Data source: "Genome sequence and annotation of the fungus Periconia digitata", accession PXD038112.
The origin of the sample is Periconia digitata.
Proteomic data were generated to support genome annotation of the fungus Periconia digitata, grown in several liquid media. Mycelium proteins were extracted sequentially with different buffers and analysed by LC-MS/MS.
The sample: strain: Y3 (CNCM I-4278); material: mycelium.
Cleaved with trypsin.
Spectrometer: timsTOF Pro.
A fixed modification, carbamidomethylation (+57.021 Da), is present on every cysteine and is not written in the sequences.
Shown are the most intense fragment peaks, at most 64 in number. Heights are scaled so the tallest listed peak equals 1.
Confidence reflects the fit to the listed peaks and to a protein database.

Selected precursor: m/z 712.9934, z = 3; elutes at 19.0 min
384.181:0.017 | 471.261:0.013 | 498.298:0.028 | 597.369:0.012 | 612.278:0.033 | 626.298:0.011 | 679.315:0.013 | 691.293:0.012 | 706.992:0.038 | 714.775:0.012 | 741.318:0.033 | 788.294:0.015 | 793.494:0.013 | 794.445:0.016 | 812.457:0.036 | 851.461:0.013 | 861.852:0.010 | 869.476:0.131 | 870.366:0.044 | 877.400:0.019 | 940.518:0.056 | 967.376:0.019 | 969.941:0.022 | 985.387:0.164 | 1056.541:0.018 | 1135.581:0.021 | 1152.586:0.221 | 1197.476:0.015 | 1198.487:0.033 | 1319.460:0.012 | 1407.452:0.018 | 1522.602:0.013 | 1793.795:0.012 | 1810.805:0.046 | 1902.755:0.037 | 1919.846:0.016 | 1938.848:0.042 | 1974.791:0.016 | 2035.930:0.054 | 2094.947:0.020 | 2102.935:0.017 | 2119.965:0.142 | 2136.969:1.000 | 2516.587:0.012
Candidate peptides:
  TPQGPMEEDPDAGTNVTLHK, probability 0.99
Modifications: none | Formula: C89H141N25O34S | Theoretical neutral mass: 2135.9793 Da | Precursor error: -9.8 ppm | Bond coverage: 13 of 19 | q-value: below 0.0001 | Protein's organism: Periconia digitata | Order taken from the database: P5-M6, P10-D11, T14-N15, T17-K20
What each peak is:
- 384.181: b4
- 498.298: y4
- 597.369: y5
- 612.278: b6
- 679.315: y19^3
- 706.992: p-H2O^3
- 741.318: b7
- 794.445: y7-H2O
- 812.457: y7
- 851.461: y8-H2O
- 869.476: y8
- 870.366: b8
- 877.400: y16^2
- 940.518: y9
- 967.376: b9-H2O
- 969.941: y18^2
- 985.387: b9
- 1135.581: y11-NH3
- 1152.586: y11
- 1197.476: b11
- 1522.602: b15-H2O
- 1793.795: y17-NH3
- 1810.805: y17
- 1938.848: y18
- 2035.930: y19
- 2136.969: p